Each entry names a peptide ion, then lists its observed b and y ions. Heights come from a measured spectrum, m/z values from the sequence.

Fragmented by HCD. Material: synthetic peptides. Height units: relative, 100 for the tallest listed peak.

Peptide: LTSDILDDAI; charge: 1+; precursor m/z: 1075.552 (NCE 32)
    203.139 <3> y2
    215.139 <22> b2
    417.198 <100> b4
    530.282 <50> b5
    546.277 <5> y5
    643.366 <4> b6
    758.393 <7> b7
    873.420 <7> b8
    944.457 <5> b9

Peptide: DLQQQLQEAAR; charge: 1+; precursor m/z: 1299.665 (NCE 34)
    175.119 <50> y1
    229.118 <5> b2
    246.156 <6> y2
    317.193 <46> y3
    357.177 <16> b3
    446.236 <10> y4
    485.235 <24> b4
    574.294 <9> y5
    613.294 <35> b5
    687.378 <11> y6
    726.378 <28> b6
    815.437 <5> y7
    854.437 <8> b7
    943.496 <7> y8
    983.479 <9> b8
    1054.516 <10> b9
    1071.554 <5> y9
    1184.638 <100> y10

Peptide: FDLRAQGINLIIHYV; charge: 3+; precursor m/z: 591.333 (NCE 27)
    118.086 <3> y1
    263.103 <23> b2
    281.150 <13> y2
    322.692 <5> y5 2+
    366.195 <7> b6 2+
    379.234 <8> y6 2+
    394.706 <18> b7 2+
    418.208 <55> y3
    436.255 <7> y7 2+
    451.248 <9> b8 2+
    508.270 <41> b9 2+
    531.293 <74> y4
    532.288 <22> b4
    564.812 <34> b10 2+
    603.325 <6> b5
    621.354 <6> b11 2+
    644.377 <87> y5
    698.907 <7> y12 2+
    731.383 <20> b6
    746.425 <7> b13 2+
    755.449 <37> y13 2+
    757.461 <42> y6
    788.405 <100> b7
    812.962 <21> y14 2+
    871.504 <81> y7
    901.489 <52> b8
    1015.532 <41> b9
    1041.609 <6> y9
    1128.616 <15> b10

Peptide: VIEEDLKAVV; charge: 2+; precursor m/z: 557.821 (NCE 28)
    118.086 <32> y1
    213.160 <88> b2
    217.155 <11> y2
    342.202 <37> b3
    416.287 <19> y4
    449.748 <7> b8 2+
    529.371 <8> y5
    644.398 <12> y6
    699.356 <6> b6
    773.440 <28> y7
    827.451 <9> b7
    898.488 <44> b8
    902.483 <100> y8
    997.556 <18> b9
    1015.567 <9> y9

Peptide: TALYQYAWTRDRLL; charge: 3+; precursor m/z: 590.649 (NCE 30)
    132.102 <4> y1
    173.092 <54> b2
    245.186 <1> y2
    286.176 <16> b3
    401.287 <9> y3
    480.275 <3> y7 2+
    515.793 <5> y8 2+
    516.314 <5> y4
    597.325 <27> y9 2+
    661.354 <56> y10 2+
    742.886 <100> y11 2+
    799.428 <82> y12 2+
    834.946 <12> y13 2+